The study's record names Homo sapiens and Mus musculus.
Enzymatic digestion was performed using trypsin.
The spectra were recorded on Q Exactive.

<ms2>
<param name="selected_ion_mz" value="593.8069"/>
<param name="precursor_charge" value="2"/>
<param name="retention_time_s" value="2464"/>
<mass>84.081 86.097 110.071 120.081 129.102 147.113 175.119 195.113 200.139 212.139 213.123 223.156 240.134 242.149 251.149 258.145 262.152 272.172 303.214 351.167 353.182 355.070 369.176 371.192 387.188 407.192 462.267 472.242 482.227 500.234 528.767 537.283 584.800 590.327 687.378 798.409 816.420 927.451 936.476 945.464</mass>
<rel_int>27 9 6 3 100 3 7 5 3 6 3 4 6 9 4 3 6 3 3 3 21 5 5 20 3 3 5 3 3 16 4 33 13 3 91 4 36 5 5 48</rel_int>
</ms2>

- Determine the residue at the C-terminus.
  R = arginine.

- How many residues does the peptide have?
  It has 10 residues.

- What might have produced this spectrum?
  [Acetyl]-AKEEPQSISR
Confidence in the match: 0.99

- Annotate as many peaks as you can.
  687.378	y6+
945.464	y8+
816.420	y7+
537.283	y9++
84.081	immonium K-NH3
353.182	b3-H2O+
371.192	b3+
500.234	b4+
584.800	parent-H2O++
86.097	immonium L/I
242.149	b2+
175.119	y1+
262.152	y2+
240.134	int. KE-H2O
927.451	y8-H2O+
462.267	y4+
369.176	int. KEE-H2O
528.767	y9-NH3++
798.409	y7-H2O+
387.188	int. KEE
472.242	a4+
482.227	b4-H2O+
258.145	int. KE
590.327	y5+

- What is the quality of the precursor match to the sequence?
  The theoretical m/z is 593.8068, which gives an error of +0.2 ppm.

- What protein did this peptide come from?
  Lipid droplet assembly factor 1 (LDAF1, Q96B96, Homo sapiens), residues 2 to 11.

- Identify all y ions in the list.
  y1, y2, y4, y5, y6, y7, y8 and y9.